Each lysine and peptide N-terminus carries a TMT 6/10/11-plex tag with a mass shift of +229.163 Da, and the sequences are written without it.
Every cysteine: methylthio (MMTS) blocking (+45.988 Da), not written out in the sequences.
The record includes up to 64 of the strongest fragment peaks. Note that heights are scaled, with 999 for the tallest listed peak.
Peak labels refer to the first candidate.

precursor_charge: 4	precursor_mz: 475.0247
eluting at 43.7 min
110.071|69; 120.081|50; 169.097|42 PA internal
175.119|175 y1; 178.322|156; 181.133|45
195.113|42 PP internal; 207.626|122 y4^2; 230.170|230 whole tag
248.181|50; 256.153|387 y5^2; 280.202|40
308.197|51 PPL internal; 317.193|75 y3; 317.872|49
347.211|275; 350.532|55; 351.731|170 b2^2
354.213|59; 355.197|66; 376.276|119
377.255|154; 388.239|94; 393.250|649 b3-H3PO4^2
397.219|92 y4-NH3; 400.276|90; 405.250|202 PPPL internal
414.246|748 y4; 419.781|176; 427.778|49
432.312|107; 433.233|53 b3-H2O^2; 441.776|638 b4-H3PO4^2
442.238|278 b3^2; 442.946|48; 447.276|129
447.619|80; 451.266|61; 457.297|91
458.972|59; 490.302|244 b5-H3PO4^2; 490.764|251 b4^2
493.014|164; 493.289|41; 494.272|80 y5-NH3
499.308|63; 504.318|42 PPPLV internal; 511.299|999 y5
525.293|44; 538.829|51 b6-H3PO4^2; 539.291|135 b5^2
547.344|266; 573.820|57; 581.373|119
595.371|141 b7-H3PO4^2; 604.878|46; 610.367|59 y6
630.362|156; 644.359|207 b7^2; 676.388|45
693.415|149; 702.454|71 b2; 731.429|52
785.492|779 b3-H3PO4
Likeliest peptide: KDT[+79.9663]PPPLVPPAAR
Confidence: 99%
Close rivals: none
Modifications: phosphorylation on T3; Molecular formula: C78[13C]8H144N19[15N]2O24P; Mass error: +3.0 ppm; Share of listed intensity explained: 68%; Protein's organism: Mus musculus; Precursor neutral mass: 1896.070 Da; Order not shown by the fragments: K1-D2, P6-L7

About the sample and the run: Material from Mus musculus was analysed. For digestion, trypsin was used. Analysis was carried out on Orbitrap Fusion Lumos.